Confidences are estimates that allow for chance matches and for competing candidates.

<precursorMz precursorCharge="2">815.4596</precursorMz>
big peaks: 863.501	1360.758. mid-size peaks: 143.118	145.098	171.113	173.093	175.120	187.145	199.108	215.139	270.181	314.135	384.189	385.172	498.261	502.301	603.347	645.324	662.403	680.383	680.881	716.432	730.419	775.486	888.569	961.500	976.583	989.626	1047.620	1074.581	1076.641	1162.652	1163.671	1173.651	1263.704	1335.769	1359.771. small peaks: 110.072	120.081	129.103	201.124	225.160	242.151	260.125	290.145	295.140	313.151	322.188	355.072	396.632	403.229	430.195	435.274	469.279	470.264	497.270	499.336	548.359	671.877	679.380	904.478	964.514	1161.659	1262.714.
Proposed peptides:
  GLVPTN(+0.98)AIFITVLRD (0.90)
Elemental formula: C75H124N18O22 | Calculated mass: 1628.9138 Da | Precursor mass error: -5.6 ppm | Cleavages seen: 12 of 14 | Neutral mass: 1628.905 Da
Identified fragments:
290.145  y2
403.229  y3
502.301  y4
603.347  y5
716.432  y6
863.501  y7
976.583  y8
1047.620  y9
1162.652  y10
1263.704  y11
1360.758  y12
680.881  y12++
730.419  y13++
171.113  b2
270.181  b3
671.877  y12-H2O++
143.118  a2
187.145  int. IT-CO
199.108  int. PT
201.124  int. TV
215.139  int. IT
314.135  int. PTN(+0.98)
385.172  int. PTN(+0.98)A
498.261  int. PTN(+0.98)AI
645.324  int. PTN(+0.98)AIF
120.081  Imm-F

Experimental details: The biological material was derived from Homo sapiens. Fragmentation by HCD.